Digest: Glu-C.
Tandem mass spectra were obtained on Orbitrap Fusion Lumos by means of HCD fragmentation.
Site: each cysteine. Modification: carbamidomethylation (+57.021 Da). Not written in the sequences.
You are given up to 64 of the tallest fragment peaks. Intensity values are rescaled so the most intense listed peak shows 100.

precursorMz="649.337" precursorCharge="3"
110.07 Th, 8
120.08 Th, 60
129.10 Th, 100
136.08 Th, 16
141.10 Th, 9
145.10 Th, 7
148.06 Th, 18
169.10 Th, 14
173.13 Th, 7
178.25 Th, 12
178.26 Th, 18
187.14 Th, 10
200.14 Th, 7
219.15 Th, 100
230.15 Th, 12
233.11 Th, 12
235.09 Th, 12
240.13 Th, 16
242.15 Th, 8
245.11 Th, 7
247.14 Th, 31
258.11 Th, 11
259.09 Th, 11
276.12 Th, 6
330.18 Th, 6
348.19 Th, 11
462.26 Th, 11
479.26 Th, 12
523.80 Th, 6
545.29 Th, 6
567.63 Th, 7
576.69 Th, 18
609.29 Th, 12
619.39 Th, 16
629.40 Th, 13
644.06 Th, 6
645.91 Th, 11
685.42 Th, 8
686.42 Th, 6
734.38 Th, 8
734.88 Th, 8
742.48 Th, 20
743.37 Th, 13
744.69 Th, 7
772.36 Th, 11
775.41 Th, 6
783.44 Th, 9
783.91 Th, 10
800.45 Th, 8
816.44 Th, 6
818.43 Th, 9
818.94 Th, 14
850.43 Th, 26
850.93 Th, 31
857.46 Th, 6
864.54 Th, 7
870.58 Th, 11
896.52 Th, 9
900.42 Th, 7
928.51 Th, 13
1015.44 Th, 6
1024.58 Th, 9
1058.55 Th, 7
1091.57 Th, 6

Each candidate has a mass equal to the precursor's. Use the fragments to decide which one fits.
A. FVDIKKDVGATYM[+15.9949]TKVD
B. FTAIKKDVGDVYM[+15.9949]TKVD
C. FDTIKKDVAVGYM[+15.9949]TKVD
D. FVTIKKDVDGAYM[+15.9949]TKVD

FVTIKKDVDGAYM[+15.9949]TKVD, labeled D. Number of matched b and y ions: 7 for A, 5 for B, 5 for C and 11 for D.

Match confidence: near certain
Fragment matches:
m/z 120.08: immonium F
m/z 136.08: immonium Y
m/z 219.15: a2
m/z 233.11: y2
m/z 247.14: b2
m/z 330.18: b3-H2O
m/z 348.19: b3
m/z 462.26: y4
m/z 523.80: b9++
m/z 545.29: y5-CH4SO
m/z 609.29: y5
m/z 743.37: y13++
m/z 772.36: y6
m/z 818.43: y15-CH4SO++
m/z 818.94: y15-CH4SO++ 13C
m/z 850.43: y15++
m/z 850.93: y15++ 13C
m/z 900.42: y8
m/z 1015.44: y9